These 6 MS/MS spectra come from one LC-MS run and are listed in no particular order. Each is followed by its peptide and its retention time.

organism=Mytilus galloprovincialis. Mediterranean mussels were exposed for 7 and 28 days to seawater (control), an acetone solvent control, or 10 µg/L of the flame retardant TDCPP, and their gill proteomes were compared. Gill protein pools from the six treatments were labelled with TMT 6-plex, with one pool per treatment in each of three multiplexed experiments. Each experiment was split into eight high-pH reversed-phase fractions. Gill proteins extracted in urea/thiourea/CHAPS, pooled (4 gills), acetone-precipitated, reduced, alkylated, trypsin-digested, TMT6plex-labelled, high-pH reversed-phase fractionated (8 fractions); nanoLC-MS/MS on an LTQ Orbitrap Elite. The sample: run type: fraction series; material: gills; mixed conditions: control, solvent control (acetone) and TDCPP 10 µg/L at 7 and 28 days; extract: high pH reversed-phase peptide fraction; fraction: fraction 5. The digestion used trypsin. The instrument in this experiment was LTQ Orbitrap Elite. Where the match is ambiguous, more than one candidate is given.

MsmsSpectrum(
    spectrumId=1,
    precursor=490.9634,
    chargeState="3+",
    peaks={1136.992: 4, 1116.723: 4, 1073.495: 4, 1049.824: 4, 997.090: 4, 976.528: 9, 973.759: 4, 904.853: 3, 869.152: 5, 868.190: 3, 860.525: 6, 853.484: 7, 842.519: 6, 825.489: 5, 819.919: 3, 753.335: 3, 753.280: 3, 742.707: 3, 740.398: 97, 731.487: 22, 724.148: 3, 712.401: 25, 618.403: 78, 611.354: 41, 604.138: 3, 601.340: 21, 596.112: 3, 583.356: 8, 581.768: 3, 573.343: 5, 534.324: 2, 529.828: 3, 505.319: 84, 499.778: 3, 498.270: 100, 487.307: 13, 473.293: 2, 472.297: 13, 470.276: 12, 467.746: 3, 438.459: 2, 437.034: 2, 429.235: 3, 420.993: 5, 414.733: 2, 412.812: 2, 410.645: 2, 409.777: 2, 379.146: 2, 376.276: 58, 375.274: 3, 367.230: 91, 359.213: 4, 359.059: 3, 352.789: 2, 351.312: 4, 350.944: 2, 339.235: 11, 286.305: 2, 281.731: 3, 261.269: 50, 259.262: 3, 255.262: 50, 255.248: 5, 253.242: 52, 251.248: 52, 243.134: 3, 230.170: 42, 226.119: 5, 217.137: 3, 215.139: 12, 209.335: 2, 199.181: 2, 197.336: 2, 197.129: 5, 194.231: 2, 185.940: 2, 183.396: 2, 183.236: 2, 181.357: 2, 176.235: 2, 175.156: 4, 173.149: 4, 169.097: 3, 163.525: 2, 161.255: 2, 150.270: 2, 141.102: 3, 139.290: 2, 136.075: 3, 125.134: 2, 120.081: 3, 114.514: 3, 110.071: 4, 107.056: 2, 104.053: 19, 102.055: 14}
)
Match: (tmt)-HMIEILEK(tmt), 0.98
Annotation:
E immonium: 102.055
M immonium: 104.053
H immonium: 110.071
int(IE-CO): 215.139
tag ion: 230.170
int(IE): 243.134
a1: 339.235
b1: 367.230
y1: 376.276
a2: 470.276
y6²⁺: 487.307
b2: 498.270
y2: 505.319
a3: 583.356
b3: 611.354
y3: 618.403
a4: 712.401
y4: 731.487
b4: 740.398
a5: 825.489
y5-H2O: 842.519
b5: 853.484
y5: 860.525
Elution time: 114.1 minutes

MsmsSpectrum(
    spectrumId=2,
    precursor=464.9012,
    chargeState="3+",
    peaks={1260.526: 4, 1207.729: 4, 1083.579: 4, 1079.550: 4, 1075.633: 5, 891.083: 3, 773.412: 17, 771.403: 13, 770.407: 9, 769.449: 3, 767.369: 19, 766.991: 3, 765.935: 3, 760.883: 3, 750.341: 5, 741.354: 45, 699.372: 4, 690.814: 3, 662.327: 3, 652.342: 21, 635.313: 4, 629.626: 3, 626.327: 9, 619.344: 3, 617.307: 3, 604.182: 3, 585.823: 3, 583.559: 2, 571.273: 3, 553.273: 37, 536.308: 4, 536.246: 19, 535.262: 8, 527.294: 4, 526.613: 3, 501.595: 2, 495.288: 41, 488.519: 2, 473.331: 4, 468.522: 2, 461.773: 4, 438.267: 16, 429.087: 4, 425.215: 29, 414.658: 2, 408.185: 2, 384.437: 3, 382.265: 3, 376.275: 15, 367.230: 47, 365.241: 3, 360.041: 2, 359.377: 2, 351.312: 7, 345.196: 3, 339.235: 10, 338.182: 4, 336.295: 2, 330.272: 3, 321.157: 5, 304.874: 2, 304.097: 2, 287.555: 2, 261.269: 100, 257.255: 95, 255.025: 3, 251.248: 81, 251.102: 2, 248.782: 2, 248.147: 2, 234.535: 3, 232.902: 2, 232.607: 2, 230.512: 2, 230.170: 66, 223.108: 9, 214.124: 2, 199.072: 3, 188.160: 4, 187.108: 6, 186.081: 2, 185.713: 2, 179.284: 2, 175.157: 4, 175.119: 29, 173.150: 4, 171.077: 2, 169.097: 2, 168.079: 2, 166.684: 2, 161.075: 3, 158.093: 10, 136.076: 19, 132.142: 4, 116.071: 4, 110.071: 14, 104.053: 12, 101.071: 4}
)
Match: (tmt)-HAGMDVQSYR, 0.99
Annotation:
Q immonium: 101.071
M immonium: 104.053
H immonium: 110.071
Y immonium: 136.076
y1-NH3: 158.093
y1: 175.119
int(SY-CO): 223.108
tag ion: 230.170
b3²⁺: 248.147
int(SY): 251.102
int(GMD): 304.097
y2-NH3: 321.157
y2: 338.182
a1: 339.235
b1: 367.230
y3-NH3: 408.185
y3: 425.215
b2: 438.267
b3: 495.288
y4-H2O: 535.262
y4-NH3: 536.246
y4: 553.273
b4: 626.327
y5-NH3: 635.313
y5: 652.342
b5: 741.354
y6-NH3: 750.341
y6: 767.369
Elution time: 50.1 minutes

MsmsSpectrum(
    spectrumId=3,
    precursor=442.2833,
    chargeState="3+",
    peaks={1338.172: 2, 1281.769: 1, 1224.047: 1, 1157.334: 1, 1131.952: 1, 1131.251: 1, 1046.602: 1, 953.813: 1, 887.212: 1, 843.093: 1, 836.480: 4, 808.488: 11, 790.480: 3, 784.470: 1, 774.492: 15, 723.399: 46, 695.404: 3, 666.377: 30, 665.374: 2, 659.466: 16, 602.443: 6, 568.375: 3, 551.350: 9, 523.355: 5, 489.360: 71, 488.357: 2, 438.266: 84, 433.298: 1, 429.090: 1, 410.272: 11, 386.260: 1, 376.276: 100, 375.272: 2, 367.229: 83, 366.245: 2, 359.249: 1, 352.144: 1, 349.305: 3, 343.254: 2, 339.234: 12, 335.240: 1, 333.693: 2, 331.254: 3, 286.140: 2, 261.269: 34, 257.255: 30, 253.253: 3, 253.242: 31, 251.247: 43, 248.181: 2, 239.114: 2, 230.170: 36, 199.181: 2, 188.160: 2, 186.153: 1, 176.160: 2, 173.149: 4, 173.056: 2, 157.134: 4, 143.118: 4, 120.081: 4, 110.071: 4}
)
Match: (tmt)-HAIDGLIK(tmt), 0.99
Annotation:
H immonium: 110.071
int(DG): 173.056
tag ion: 230.170
int(IDG): 286.140
b4²⁺: 333.693
a1: 339.234
y1-NH3: 359.249
b1: 367.229
y1: 376.276
a2: 410.272
b2: 438.266
y2: 489.360
a3: 523.355
b3: 551.350
y3: 602.443
y4: 659.466
b4: 666.377
a5: 695.404
b5: 723.399
y5: 774.492
a6: 808.488
b6: 836.480
Elution time: 91.7 minutes

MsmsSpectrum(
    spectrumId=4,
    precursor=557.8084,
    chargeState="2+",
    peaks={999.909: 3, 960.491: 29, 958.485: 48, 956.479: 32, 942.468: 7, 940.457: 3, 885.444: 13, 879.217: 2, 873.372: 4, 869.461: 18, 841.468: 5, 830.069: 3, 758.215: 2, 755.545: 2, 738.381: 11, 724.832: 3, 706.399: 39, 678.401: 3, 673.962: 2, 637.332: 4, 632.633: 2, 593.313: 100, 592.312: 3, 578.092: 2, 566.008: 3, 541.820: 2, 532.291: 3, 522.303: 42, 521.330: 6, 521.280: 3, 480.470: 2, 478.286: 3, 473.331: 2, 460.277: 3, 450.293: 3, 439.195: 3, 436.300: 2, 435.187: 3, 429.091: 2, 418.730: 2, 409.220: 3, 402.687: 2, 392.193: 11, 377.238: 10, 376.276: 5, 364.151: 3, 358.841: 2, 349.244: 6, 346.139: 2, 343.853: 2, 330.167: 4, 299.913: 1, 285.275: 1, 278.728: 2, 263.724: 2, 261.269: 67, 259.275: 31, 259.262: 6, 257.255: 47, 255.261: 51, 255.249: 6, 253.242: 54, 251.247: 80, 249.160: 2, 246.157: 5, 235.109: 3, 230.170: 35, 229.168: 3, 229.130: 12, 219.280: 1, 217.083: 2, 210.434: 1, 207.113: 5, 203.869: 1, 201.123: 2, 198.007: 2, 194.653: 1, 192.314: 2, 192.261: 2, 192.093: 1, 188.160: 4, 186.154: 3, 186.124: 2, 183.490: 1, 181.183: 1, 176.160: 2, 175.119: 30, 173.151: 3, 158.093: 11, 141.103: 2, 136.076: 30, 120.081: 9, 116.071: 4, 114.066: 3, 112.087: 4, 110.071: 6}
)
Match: (tmt)-FTDIYAR, 0.99
Annotation:
R-NH3 immonium: 112.087
F immonium: 120.081
Y immonium: 136.076
y1-NH3: 158.093
y1: 175.119
y2-NH3: 229.130
tag ion: 230.170
y2: 246.157
int(TDI): 330.167
a1: 349.244
b1: 377.238
y3-NH3: 392.193
y3: 409.220
a2: 450.293
b2-H2O: 460.277
b2: 478.286
y4: 522.303
b3: 593.313
y5: 637.332
a4: 678.401
b4: 706.399
y6: 738.381
a5: 841.468
b5: 869.461
Elution time: 108.3 minutes

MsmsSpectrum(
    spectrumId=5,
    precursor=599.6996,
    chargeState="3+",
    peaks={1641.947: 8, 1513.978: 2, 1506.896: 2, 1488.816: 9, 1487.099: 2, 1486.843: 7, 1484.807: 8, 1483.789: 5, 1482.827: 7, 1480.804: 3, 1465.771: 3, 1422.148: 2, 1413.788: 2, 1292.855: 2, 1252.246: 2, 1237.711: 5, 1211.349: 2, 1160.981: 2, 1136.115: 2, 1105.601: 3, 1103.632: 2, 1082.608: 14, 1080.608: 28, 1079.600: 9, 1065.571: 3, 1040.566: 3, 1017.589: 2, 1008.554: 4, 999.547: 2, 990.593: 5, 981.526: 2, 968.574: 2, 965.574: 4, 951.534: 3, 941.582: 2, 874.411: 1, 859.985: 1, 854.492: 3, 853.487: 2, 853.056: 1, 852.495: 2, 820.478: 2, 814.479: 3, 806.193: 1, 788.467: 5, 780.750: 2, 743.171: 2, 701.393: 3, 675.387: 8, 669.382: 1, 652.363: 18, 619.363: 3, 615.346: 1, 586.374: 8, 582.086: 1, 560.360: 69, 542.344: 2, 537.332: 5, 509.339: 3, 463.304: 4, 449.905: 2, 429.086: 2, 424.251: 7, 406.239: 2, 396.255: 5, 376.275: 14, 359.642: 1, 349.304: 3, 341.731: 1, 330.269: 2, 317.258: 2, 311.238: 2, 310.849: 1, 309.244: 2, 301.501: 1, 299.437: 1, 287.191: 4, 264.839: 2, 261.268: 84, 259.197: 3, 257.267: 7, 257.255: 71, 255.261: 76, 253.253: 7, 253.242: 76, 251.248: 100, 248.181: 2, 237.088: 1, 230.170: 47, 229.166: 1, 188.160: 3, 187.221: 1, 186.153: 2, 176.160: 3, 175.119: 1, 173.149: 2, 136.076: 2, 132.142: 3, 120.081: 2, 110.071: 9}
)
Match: (tmt)-GHLDK(tmt)LDPSK(tmt), 0.99
Annotation:
H immonium: 110.071
tag ion: 230.170
a1: 259.197
b1: 287.191
y1: 376.275
a2: 396.255
b2-H2O: 406.239
b2: 424.251
y2: 463.304
a3: 509.339
b3: 537.332
y3-H2O: 542.344
y3: 560.360
b7²⁺: 619.363
b4: 652.363
y4: 675.387
y5: 788.467
b7: 1237.711
Elution time: 74.1 minutes

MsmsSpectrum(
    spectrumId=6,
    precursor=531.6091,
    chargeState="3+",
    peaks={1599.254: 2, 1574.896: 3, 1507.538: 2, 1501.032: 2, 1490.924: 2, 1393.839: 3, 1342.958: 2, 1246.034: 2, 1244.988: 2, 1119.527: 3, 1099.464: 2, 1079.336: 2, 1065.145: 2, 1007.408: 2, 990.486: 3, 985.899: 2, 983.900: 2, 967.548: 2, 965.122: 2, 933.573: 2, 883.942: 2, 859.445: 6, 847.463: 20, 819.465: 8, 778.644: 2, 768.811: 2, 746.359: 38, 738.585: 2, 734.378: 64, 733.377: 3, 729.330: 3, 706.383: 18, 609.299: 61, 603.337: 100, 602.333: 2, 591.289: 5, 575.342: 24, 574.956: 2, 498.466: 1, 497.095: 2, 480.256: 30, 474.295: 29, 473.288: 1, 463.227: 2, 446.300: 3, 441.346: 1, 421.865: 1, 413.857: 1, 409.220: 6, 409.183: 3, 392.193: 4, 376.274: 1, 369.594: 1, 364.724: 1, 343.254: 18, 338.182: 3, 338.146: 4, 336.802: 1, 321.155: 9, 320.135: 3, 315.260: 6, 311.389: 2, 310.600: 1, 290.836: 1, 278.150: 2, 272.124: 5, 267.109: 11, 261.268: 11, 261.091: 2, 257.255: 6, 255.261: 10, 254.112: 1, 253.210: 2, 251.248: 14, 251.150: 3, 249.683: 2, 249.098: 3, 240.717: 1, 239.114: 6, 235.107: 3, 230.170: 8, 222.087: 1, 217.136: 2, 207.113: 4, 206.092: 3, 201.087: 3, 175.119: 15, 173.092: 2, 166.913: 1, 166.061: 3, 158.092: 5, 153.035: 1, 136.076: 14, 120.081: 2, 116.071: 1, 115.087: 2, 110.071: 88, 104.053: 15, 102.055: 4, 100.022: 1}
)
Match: (tmt)-LMEMIHEAAYR, 0.99
Annotation:
E immonium: 102.055
M immonium: 104.053
H immonium: 110.071
Y immonium: 136.076
y1-NH3: 158.092
int(EA-CO): 173.092
y1: 175.119
int(EA): 201.087
int(AY-CO): 207.113
tag ion: 230.170
int(AY): 235.107
int(HE-CO): 239.114
int(HE-H2O): 249.098
int(IH): 251.150
int(EAA-H2O): 254.112
int(ME): 261.091
int(HE): 267.109
int(EAA): 272.124
a1: 315.260
int(HEA-H2O): 320.135
y2-NH3: 321.155
int(HEA): 338.146
y2: 338.182
b1: 343.254
y3-NH3: 392.193
int(HEAA): 409.183
y3: 409.220
a2: 446.300
y4-NH3: 463.227
b2: 474.295
y4: 480.256
a3: 575.342
y5-H2O: 591.289
b3: 603.337
y5: 609.299
a4: 706.383
y6-NH3: 729.330
b4: 734.378
y6: 746.359
a5: 819.465
b5: 847.463
y7: 859.445
y8: 990.486
y9: 1119.527
Elution time: 139.6 minutes